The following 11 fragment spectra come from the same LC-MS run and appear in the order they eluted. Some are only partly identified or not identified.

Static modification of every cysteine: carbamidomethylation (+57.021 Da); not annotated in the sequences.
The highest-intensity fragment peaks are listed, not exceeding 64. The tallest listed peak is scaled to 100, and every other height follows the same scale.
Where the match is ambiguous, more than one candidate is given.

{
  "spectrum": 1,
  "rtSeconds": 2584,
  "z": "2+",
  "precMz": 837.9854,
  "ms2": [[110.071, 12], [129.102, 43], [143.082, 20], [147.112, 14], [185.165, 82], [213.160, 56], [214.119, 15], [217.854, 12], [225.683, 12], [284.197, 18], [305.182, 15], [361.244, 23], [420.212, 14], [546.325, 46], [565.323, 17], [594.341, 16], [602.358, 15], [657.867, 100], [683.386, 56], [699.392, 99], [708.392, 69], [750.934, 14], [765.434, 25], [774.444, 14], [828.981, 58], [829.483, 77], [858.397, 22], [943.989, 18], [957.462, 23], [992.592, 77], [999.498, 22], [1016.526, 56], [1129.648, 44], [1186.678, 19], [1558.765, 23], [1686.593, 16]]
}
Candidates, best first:
* PTAGSLRPIVHGQTLK (highly likely, 90%)
Identified fragments:
657.867 → b13++
699.392 → b14-H2O++
185.165 → int(IV-CO)
829.483 → p-NH3++
992.592 → b10
708.392 → b14++
828.981 → p-H2O++
213.160 → int(IV)
683.386 → b7
546.325 → y5
1129.648 → b11
129.102 → y1-H2O
765.434 → y7-NH3
361.244 → y3
1186.678 → b12
565.323 → b11++
147.112 → y1
110.071 → immonium H

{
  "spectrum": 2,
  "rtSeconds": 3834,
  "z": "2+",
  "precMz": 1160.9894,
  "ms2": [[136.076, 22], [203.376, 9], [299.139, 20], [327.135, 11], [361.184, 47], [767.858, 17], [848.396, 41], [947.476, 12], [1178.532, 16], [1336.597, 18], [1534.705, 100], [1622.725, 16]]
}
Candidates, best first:
* YYEDESPTGTCAVCVLDGER (highly likely, 90%)
Identified fragments:
1534.705 → y14
361.184 → y3
848.396 → y7
136.076 → immonium Y
299.139 → a2
1336.597 → y12
767.858 → y14++
1178.532 → y10
327.135 → b2

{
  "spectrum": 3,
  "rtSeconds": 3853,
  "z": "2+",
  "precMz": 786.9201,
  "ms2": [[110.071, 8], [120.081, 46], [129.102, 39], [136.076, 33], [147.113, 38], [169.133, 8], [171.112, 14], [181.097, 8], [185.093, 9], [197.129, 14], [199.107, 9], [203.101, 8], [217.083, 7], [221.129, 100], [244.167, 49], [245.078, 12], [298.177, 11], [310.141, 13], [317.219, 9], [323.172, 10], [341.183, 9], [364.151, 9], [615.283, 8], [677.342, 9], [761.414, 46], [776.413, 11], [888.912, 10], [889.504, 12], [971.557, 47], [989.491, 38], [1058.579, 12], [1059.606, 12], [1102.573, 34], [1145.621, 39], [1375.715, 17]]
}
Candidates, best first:
* VPTESSPLPTATFPK via the M+1 peak (almost certain, 99%)
Identified fragments:
244.167 → y2
971.557 → y9
120.081 → immonium F
761.414 → y7
1145.621 → y11
129.102 → y1-H2O
147.113 → y1
1375.715 → y13
197.129 → b2
171.112 → int(PT-CO)
1058.579 → y10
298.177 → b3
185.093 → int(SP)
199.107 → int(PT)
169.133 → a2
181.097 → int(PT-H2O)
217.083 → int(ES)

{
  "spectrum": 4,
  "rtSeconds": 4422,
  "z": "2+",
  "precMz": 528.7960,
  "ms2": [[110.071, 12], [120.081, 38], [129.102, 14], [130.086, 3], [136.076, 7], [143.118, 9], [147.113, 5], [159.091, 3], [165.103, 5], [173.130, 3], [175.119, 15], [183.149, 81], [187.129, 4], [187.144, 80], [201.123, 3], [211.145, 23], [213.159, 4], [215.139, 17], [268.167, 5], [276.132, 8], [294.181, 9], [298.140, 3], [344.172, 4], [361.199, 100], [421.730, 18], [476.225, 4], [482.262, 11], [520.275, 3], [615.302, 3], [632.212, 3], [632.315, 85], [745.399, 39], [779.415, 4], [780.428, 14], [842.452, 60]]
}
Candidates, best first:
* TLPIGVDWR (almost certain, 99%)
Identified fragments:
361.199 → y2
632.315 → y5
183.149 → int(LP-CO)
187.144 → a2
842.452 → y7
745.399 → y6
211.145 → int(LP)
421.730 → y7++
215.139 → b2
175.119 → y1
482.262 → int(PIGVD)
294.181 → b3-H2O
268.167 → int(PIG)
476.225 → y3
344.172 → y2-NH3
159.091 → immonium W

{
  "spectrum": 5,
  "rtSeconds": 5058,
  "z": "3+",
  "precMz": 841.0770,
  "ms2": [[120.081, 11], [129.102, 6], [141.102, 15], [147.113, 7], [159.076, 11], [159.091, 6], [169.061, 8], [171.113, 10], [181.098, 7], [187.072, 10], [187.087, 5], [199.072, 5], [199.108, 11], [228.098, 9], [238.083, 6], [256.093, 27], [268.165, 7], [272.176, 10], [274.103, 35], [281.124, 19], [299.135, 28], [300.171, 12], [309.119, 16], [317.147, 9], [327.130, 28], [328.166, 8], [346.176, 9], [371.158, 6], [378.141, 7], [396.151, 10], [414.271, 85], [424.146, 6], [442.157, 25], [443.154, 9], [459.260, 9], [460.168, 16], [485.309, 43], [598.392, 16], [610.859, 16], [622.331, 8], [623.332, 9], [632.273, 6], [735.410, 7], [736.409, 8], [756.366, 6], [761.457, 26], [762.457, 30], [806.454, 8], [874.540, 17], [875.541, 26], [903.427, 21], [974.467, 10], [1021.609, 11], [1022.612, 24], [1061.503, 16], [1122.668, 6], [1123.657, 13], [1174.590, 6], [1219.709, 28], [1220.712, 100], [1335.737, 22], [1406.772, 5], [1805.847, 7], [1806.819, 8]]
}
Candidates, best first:
* LWSTQVPSADFNLSAFNAGEHTK via the M+1 peak (highly likely, 90%)
Identified fragments:
903.427 → y8
1061.503 → y10
300.171 → b2
120.081 → immonium F
974.467 → y9
272.176 → a2
1805.847 → y17
147.113 → y1
756.366 → y7
159.091 → immonium W
1174.590 → y11
129.102 → y1-H2O

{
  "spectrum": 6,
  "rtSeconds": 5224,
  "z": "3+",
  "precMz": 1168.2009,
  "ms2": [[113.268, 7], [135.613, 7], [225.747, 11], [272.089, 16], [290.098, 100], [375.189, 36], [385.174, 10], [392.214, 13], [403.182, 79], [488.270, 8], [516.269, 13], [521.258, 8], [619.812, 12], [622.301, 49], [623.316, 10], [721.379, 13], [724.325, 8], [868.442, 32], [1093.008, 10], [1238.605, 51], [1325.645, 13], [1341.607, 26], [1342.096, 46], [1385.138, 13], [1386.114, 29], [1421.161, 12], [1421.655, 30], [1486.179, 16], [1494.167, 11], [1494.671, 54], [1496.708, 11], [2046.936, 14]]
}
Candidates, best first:
* SSDLIFASPSDSIHSADEFGNSPCIFVTESGTK (highly likely, 90%)
Identified fragments:
290.098 → b3
403.182 → b4
1238.605 → y11
622.301 → y6
375.189 → y4-NH3
868.442 → y8
1421.655 → y13-H2O
1341.607 → y25++
272.089 → b3-H2O
1325.645 → y12
516.269 → b5
1385.138 → y26++
721.379 → y7
392.214 → y4
619.812 → y11++
1494.167 → y28++
1496.708 → y14
385.174 → b4-H2O
488.270 → a5
521.258 → y5

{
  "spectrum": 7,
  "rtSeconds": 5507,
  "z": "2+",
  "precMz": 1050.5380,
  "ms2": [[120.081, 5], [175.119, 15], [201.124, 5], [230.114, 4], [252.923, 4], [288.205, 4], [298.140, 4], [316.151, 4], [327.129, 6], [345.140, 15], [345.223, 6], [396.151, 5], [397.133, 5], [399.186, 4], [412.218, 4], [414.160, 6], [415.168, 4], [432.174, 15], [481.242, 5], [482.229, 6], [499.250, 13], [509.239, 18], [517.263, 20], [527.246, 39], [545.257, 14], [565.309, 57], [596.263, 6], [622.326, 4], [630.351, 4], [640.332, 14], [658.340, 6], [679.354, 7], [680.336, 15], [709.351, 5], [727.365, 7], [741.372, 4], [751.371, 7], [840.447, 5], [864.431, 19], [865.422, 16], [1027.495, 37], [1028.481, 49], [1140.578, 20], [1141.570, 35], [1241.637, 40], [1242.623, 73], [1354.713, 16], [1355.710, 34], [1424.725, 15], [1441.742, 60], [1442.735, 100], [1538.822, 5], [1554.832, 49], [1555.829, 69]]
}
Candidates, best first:
* AGTDSIISLTLYNAN[Deamidated]GYGIR (highly likely, 95%)
Identified fragments:
1442.735 → y13
1242.623 → y11
1555.829 → y14
565.309 → y5
1028.481 → y9
527.246 → b6-H2O
1141.570 → y10
1355.710 → y12
517.263 → a6
865.422 → y8
345.140 → b4
175.119 → y1
432.174 → b5
680.336 → y6
1424.725 → y13-H2O
640.332 → b7-H2O
545.257 → b6
751.371 → y7
727.365 → b8-H2O
327.129 → b4-H2O
414.160 → b5-H2O
658.340 → b7
345.223 → y3
201.124 → int(SI)
840.447 → b9-H2O
630.351 → a7
298.140 → int(DSI-H2O)
230.114 → b3
288.205 → y2
316.151 → int(DSI)

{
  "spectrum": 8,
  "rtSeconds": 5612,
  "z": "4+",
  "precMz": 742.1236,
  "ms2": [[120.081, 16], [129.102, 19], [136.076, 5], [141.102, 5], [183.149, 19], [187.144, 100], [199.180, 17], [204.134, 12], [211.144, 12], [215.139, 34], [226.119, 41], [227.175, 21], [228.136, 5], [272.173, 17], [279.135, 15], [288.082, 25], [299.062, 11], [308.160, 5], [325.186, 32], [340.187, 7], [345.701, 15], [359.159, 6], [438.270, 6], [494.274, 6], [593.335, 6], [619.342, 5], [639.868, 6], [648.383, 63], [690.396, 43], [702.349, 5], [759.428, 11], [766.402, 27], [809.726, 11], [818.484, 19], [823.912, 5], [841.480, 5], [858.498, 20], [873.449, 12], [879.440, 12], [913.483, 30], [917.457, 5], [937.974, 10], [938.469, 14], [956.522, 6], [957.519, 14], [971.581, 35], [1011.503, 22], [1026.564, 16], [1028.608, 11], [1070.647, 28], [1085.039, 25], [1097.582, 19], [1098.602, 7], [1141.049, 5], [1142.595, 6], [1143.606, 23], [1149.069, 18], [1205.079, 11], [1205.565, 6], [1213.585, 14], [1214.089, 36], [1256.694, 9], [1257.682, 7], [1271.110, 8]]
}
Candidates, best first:
* TLNPLEQFFEVDRTPEDDKPVVYGR via the M+1 peak (highly likely, 95%)
* TLN[Deamidated]PLEQFFEVDRTPEDDKPVVYGR (less likely, 5%)
A deamidated peptide is hard to tell from a heavier isotope of the unmodified one.
Identified fragments (first sequence):
187.144 → a2
690.396 → y6
1214.089 → y20++ 13C
215.139 → b2
325.186 → int(LNP)
766.402 → y13++
1085.039 → y18++
1011.503 → y17++
818.484 → y7
1149.069 → y19++
120.081 → immonium F
345.701 → y6++
938.469 → y16++ 13C
1213.585 → y20++
879.440 → y22+++
873.449 → y15++
1205.079 → y20-NH3++
937.974 → y16++
340.187 → int(PLE)
438.270 → int(LNPL)
593.335 → y5
359.159 → int(DDK)
494.274 → y4
917.457 → y23+++
823.912 → y14++
136.076 → immonium Y

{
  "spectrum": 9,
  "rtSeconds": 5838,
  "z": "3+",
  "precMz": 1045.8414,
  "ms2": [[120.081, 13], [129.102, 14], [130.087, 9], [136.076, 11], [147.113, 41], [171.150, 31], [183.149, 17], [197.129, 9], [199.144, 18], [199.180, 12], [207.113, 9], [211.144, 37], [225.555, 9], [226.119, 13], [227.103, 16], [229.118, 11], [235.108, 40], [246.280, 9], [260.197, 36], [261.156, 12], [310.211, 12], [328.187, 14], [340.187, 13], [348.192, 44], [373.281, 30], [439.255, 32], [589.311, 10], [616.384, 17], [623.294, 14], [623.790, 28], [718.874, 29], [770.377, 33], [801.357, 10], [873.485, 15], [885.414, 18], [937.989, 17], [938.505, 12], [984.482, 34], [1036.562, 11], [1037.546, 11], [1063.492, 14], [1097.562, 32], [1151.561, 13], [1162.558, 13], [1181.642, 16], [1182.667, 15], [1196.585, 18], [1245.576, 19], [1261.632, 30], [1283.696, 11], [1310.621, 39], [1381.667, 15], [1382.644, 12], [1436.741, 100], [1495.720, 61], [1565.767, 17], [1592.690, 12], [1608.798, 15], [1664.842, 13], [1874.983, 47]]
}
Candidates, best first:
* VVEFNEELNN[Deamidated]GPALINANCYEQGWILK (less likely, 35%)
* VVEFNEELNNGPALINANCYEQGWILK via the M+1 peak (less likely, 30%)
* VVEFNEELN[Deamidated]NGPALINANCYEQGWILK (less likely, 10%)
* VVEFN[Deamidated]EELNNGPALINANCYEQGWILK (less likely, 10%)
A deamidated peptide is hard to tell from a heavier isotope of the unmodified one.
Identified fragments (first sequence):
1495.720 → y12
147.113 → y1
1310.621 → y10
260.197 → y2
171.150 → a2
373.281 → y3
1196.585 → y9
199.144 → b2
616.384 → y5
1381.667 → y11
1608.798 → y13
873.485 → y7
129.102 → y1-H2O
328.187 → b3
226.119 → int(GPA)
120.081 → immonium F
136.076 → immonium Y
1036.562 → y8
130.087 → y1-NH3

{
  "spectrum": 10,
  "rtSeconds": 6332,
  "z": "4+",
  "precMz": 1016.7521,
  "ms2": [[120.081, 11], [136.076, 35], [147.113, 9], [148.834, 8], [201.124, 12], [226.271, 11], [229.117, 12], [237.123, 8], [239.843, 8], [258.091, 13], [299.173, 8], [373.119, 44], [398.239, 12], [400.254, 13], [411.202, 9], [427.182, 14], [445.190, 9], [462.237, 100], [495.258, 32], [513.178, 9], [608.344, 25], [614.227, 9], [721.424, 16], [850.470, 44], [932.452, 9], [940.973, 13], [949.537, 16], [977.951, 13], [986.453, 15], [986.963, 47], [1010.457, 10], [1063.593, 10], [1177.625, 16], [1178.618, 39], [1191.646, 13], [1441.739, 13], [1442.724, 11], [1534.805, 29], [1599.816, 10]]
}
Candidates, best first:
* LDSEIGDLLQSHLISSN[Deamidated]GIVPCDSATYNNVEILNSFK (more likely than not, 80%)
* something unlisted (less likely, 20%)
Identified fragments:
462.237 → int(LNSF)
850.470 → y7
373.119 → int(PCD)
136.076 → immonium Y
495.258 → y4
1534.805 → b14
608.344 → y5
721.424 → y6
1177.625 → y10
949.537 → y8
986.453 → y17++
427.182 → b4-H2O
940.973 → b18++
258.091 → int(PC)
977.951 → y17-NH3++
1441.739 → y12
201.124 → a2
229.117 → b2
120.081 → immonium F
1063.593 → y9
1599.816 → y14
932.452 → b18-NH3++
445.190 → b4
147.113 → y1

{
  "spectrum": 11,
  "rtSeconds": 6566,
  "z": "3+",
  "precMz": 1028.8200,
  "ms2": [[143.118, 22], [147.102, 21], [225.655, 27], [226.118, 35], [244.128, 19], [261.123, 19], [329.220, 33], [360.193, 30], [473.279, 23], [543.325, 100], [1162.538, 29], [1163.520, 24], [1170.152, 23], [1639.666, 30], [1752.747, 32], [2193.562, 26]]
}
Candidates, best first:
* VSGIMSNAPYVLVLDCDFFCHDPISAR via the M+1 peak (about even, 60%)
* something unlisted (about even, 40%)
Identified fragments:
543.325 → y5
226.118 → b3-H2O
1752.747 → y14
1639.666 → y13
360.193 → int(PYV)
1162.538 → y19++
473.279 → int(PYVL)
244.128 → b3
261.123 → int(PY)

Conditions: The sample originates from Solanum lycopersicum. Experimental condition: strain: Micro-Tom; material: stamens from 10 mm floral buds. The sample was digested using trypsin. Data acquired on Q Exactive.